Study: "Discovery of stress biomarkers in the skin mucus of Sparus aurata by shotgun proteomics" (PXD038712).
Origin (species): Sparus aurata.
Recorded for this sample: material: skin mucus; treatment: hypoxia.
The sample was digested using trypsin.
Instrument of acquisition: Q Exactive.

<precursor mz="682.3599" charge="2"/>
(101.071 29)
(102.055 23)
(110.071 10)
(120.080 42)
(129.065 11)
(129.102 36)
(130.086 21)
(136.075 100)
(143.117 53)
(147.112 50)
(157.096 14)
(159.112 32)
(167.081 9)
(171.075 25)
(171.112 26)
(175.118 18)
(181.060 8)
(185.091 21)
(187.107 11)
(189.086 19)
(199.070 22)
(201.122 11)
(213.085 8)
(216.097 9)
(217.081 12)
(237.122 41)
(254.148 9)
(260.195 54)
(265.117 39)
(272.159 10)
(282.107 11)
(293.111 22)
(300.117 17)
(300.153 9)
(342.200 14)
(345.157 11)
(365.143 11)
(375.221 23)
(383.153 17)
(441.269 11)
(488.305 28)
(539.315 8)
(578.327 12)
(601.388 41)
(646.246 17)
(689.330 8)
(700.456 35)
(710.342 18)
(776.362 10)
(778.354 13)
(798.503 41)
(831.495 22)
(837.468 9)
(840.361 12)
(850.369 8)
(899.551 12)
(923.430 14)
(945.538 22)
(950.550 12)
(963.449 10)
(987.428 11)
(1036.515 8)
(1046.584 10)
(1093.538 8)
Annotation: 147.112 y1, 260.195 y2, 375.221 y3, 488.305 y4, 601.388 y5, 700.456 y6, 831.495 y7, 945.538 y8, 1046.584 y9, 217.081 b2, 129.102 y1-18, 130.086 y1-17, 199.070 b2-18, 300.117 b3-18, 646.246 b6-18, 102.055 a1, 189.086 a2, 342.200 internal-ILD, 345.157 internal-NMV, 441.269 internal-VILD
Candidate: ESTTNMVILDIK [very strong, 99%]
PTMs: none
Chemical formula: C58H102N14O21S
Calculated monoisotopic mass: 1362.7065 Da
Bond coverage: 10 of 11
Observed mass: 1362.705 Da